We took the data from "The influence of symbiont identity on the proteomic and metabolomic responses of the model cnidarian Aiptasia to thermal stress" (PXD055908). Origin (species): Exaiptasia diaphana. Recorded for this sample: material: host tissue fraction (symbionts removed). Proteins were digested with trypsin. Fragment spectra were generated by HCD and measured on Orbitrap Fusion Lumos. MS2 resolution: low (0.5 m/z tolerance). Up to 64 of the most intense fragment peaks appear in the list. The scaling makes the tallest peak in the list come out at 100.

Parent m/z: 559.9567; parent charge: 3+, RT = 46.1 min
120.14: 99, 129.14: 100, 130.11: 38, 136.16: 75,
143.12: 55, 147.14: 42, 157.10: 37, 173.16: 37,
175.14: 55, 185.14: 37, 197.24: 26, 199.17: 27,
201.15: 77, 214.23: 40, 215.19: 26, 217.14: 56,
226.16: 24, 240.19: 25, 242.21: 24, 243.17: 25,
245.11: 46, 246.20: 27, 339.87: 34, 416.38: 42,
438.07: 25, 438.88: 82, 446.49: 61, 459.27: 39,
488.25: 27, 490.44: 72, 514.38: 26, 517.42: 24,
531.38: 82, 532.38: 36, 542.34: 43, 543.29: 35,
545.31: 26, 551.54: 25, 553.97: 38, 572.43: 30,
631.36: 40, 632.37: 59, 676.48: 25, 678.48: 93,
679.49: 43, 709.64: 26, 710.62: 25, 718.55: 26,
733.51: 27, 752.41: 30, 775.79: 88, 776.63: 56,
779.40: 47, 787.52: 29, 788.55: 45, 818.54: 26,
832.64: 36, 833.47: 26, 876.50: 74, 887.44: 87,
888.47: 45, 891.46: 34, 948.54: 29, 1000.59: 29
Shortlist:
#1 (+57.02)-ALEHYTDIFDIKR: moderate
#2 ALEH(+57.02)YTDIFDIKR: very weak
Measured neutral mass: 1676.848 Da
Ions assigned (top candidate):
175.14: y1
416.38: y3
531.38: y4
678.48: y5
339.87: y5(2+)
775.79: y12(2+)
517.42: y12(3+)
129.14: b1
242.21: b2
887.44: b7
1000.59: b8
752.41: b12(2+)
514.38: y4-17
214.23: a2
553.97: precursor-18(3+)
120.14: imm(F)
136.16: imm(Y)
532.38: y4 isotope
679.49: y5 isotope
888.47: b7 isotope